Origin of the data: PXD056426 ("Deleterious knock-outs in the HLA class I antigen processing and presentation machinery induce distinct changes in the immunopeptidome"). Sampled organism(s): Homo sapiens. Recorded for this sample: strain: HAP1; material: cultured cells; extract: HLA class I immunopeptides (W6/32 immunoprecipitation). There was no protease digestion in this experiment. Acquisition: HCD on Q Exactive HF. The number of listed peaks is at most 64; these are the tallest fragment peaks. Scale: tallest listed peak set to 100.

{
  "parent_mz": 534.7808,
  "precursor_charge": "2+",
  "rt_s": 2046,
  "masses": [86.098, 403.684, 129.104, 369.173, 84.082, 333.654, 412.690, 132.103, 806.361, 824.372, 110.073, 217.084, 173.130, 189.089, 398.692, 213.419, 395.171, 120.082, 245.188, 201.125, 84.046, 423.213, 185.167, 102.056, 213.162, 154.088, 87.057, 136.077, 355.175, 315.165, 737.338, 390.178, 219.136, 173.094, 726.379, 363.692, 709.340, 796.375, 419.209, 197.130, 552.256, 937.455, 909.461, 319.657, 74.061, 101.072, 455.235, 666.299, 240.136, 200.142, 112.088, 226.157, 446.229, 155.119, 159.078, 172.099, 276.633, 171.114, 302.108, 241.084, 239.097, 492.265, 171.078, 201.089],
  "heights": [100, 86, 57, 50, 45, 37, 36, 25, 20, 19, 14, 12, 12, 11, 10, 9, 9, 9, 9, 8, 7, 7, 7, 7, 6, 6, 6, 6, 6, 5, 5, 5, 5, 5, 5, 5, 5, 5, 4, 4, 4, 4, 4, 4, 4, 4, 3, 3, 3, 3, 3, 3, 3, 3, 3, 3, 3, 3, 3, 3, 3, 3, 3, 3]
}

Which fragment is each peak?
y1 +L (132.10), y2 +I (245.19), b3 +REH (423.21), b4 +E (552.26), b4²⁺ (276.63), b5 +N (666.30), b5²⁺ (333.65), b6 +A (737.34), b6²⁺ (369.17), b7 +S (824.37), b7²⁺ (412.69), b8 +I (937.46), b7-H2O (806.36), b7-H2O²⁺ (403.68), a6 (709.34), a7 (796.38), a8 (909.46), int AS (159.08), int SI-CO (173.13), int SI (201.13), imm E-H2O (84.05), imm L/I (86.10), imm N (87.06), imm E (102.06), imm H (110.07), imm R-NH3 (112.09)

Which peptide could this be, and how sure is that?
- REHENASIL	0.99

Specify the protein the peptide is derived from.
Uncharacterized protein KIAA1671 (KIAA1671, Q9BY89), residues 1092 to 1100.

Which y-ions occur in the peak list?
y1 and y2.

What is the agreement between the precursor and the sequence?
Theory gives m/z 534.7753; the error is then +10.4 ppm.